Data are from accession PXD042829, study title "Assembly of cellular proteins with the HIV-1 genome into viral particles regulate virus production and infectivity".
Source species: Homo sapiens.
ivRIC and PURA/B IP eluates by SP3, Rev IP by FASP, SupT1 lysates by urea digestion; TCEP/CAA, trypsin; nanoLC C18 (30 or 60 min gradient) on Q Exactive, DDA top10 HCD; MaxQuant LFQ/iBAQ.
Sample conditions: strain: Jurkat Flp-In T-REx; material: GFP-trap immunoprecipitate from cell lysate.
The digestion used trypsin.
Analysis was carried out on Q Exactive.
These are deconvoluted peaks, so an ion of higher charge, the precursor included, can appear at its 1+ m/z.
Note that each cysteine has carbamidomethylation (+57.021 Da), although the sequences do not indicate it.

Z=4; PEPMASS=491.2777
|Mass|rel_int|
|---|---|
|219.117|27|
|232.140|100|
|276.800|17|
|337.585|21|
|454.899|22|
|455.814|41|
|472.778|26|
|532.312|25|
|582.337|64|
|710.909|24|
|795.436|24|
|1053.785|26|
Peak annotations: y2 232.140 | b6 582.337
Peptide matches:
  GSIAPRGISAWQRPPRGR, 60%
Observed mass: 1961.082 Da